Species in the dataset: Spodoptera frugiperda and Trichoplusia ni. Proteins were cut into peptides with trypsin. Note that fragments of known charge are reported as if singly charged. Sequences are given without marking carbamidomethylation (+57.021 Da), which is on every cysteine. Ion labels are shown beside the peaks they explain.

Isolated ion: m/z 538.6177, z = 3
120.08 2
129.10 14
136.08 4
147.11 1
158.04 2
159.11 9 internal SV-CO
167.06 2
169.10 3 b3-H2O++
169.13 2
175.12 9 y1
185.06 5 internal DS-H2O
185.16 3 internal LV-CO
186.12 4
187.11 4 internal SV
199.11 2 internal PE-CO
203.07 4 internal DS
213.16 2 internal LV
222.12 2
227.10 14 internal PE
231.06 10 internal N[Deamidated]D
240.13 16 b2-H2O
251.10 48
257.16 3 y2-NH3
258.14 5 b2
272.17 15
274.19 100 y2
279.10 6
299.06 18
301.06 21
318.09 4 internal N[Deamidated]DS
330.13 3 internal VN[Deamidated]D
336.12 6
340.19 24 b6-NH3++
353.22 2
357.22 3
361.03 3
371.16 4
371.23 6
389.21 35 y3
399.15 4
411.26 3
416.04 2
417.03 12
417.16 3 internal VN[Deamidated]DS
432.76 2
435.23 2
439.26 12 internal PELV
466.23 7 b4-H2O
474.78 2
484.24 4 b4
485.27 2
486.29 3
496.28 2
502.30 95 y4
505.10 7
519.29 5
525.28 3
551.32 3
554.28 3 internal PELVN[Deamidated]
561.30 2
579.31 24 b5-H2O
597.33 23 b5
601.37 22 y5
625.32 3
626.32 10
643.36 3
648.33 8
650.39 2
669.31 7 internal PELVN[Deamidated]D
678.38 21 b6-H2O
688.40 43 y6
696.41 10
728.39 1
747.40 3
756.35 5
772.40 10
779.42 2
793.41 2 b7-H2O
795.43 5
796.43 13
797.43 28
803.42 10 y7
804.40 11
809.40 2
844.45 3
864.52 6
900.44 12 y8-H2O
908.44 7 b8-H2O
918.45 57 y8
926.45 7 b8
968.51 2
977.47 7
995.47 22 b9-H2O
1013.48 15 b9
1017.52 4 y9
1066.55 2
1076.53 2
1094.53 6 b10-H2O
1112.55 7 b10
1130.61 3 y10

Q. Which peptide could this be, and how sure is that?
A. EKPELVN[Deamidated]DSVIDVR
Confidence: 99%

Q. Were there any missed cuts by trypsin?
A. Zero missed sites.

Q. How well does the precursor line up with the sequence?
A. Compared with the calculated m/z (538.6175), the error amounts to +0.3 ppm.